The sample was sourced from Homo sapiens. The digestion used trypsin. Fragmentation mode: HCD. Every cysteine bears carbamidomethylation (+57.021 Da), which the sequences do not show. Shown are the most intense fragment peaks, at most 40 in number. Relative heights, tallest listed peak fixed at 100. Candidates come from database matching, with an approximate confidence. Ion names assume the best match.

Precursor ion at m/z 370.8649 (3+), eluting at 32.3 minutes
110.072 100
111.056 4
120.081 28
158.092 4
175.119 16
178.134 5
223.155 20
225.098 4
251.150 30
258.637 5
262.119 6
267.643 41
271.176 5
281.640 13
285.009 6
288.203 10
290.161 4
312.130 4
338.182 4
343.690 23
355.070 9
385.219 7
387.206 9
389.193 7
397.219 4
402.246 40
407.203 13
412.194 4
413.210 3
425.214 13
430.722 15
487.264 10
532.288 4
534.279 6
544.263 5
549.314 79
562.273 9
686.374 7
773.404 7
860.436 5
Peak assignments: 175.119 (y1), 288.203 (y2), 402.246 (y3), 549.314 (y4), 686.374 (y5), 343.690 (y5^2+), 773.404 (y6), 387.206 (y6^2+), 860.436 (y7), 430.722 (y7^2+), 487.264 (y8^2+), 251.150 (b2), 338.182 (b3), 425.214 (b4), 562.273 (b5), 281.640 (b5^2+), 412.194 (b7^2+), 158.092 (y1-NH3), 271.176 (y2-NH3), 385.219 (y3-NH3), 532.288 (y4-NH3), 407.203 (b4-H2O), 544.263 (b5-H2O), 223.155 (a2), 397.219 (a4), 534.279 (a5), 225.098 (int. SH), 262.119 (int. FN), 312.130 (int. SSH), 110.072 (immonium H), 120.081 (immonium F)
Leading candidate: HLSSHFNLR - 0.99
Chemical formula: C49H75N17O13; Organism: Homo sapiens; Neutral mass: 1109.573 Da